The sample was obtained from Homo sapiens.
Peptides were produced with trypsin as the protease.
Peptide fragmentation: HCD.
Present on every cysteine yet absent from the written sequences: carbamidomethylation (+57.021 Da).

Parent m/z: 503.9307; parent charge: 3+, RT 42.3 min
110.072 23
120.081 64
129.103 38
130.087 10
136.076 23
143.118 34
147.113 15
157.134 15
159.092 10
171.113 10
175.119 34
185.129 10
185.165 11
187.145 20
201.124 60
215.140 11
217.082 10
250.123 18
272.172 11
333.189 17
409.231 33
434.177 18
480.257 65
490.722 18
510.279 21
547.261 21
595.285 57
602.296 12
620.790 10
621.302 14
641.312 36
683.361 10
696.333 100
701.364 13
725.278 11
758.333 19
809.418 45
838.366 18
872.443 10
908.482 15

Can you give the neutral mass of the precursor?
Multiplying (m/z − 1.00728) by 3 gives a neutral mass of 1508.770 Da.

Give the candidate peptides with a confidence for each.
#1 LATNMAVITDFSAR (0.99)

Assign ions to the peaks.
{"120.08": "Imm-F", "143.12": "internal-AV-CO", "157.13": "a2", "171.11": "internal-AV", "175.12": "y1", "185.13": "b2", "187.15": "internal-IT-CO", "215.14": "internal-IT", "217.08": "internal-TD", "333.19": "y3", "480.26": "y4", "595.29": "y5", "602.30": "b6", "683.36": "b7-H2O", "696.33": "y6", "701.36": "b7", "809.42": "y7", "908.48": "y8"}

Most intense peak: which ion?
The m/z 696.333 peak is y6, meaning the last 6 residues (TDFSAR), charge 1+.